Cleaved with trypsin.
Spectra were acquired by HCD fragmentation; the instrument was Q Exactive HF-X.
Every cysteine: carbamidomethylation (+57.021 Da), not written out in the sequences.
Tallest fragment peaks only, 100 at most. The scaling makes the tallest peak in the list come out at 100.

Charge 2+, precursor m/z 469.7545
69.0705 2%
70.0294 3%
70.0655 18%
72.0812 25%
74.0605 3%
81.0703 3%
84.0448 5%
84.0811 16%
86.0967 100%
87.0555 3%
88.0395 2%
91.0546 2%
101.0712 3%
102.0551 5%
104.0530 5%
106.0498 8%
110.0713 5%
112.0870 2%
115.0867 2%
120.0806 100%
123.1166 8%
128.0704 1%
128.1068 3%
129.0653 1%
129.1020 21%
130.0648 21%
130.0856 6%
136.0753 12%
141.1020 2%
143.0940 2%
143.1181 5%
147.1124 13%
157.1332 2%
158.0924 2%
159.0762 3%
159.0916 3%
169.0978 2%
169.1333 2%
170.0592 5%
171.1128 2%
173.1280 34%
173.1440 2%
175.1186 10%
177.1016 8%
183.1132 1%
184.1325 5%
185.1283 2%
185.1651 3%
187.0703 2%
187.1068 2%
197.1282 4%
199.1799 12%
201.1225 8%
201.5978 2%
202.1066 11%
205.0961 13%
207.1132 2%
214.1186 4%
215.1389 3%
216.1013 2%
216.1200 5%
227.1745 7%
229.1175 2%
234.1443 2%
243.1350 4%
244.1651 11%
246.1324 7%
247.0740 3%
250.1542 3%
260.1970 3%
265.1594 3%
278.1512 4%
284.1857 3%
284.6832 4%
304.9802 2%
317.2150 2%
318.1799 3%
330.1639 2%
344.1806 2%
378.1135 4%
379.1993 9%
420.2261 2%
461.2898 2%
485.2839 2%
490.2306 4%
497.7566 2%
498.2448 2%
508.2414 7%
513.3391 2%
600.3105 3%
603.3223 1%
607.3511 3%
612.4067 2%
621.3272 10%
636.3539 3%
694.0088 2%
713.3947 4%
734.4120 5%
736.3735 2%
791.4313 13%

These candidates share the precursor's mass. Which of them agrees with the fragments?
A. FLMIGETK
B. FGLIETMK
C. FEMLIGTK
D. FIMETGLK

The answer is FGLIETMK, option B. The matched b and y ions number 2 for A, 9 for B, 2 for C and 4 for D.

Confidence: confident, 99%
Fragment matches:
  147.1124 y(1)
  278.1512 y(2)
  379.1993 y(3)
  508.2414 y(4)
  621.3272 y(5)
  734.4120 y(6)
  791.4313 y(7)
  205.0961 b(2)
  318.1799 b(3)
  129.1020 y(1)-H2O
  130.0856 y(1)-NH3
  490.2306 y(4)-H2O
  177.1016 a(2)
  143.1181 internal GL-CO
  171.1128 internal GL
  199.1799 internal LI-CO
  215.1389 internal IE-CO
  227.1745 internal LI
  243.1350 internal IE
  344.1806 internal IET
  74.0605 Imm-T
  84.0448 Imm-E-H2O
  84.0811 Imm-K-NH3
  86.0967 Imm-L/I
  102.0551 Imm-E
  104.0530 Imm-M
  120.0806 Imm-F